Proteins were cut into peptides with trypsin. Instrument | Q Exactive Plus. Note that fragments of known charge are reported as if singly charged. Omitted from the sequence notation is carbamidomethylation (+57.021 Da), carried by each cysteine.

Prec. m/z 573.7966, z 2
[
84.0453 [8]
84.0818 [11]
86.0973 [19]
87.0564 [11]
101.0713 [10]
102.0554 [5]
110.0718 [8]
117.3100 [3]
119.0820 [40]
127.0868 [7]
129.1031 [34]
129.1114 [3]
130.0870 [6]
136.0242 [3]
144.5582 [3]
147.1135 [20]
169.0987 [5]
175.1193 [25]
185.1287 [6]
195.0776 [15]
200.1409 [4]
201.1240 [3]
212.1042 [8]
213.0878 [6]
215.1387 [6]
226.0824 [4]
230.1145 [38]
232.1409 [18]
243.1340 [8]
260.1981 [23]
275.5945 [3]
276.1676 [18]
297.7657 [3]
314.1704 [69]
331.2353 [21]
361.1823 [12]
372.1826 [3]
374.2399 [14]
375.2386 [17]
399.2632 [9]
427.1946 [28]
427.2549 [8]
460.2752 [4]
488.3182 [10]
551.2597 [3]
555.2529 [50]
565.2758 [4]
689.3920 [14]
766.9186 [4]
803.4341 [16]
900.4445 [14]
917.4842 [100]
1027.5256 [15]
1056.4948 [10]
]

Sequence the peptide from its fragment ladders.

The precursor appears at m/z 573.7966 with charge 2+; its neutral mass is 1145.579 Da.

y series, C-terminal residue first, counted from water plus a proton (19.018):
y1 175.1193: +156.1015 = R
y2 276.1676: +101.0483 = T
y3 375.2386: +99.0710 = V
y4 488.3182: +113.0796 = L/I
y6 689.3920: +201.0738 = a gap, perhaps N + S
y7 803.4341: +114.0421 = N
y8 917.4842: +114.0501 = N
Gap from the last y ion to MH+: 229.10 = a gap, perhaps Q + T

The steps fix (229.10 Da)NN(201.0738 Da)LVTR, where a mass stands for residues that they leave open. Any L could be I.

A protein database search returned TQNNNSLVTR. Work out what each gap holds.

Gap 229.10 -> TQ (229.106)
Gap 201.0738 -> NS (201.075)
Peptide mass: 1145.579 Da (calculated).

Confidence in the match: 99%
Fragment annotation: 917.4842 (y8), 230.1145 (b2), 175.1193 (y1), 86.0973 (imm(L/I)), 276.1676 (y2), 375.2386 (y3), 803.4341 (y7), 1027.5256 (y9-H2O), 689.3920 (y6), 900.4445 (y8-NH3), 87.0564 (imm(N)), 101.0713 (imm(Q)), 488.3182 (y4), 212.1042 (b2-H2O), 84.0453 (imm(Q-NH3)), 213.0878 (b2-NH3), 565.2758 (p-NH3^2)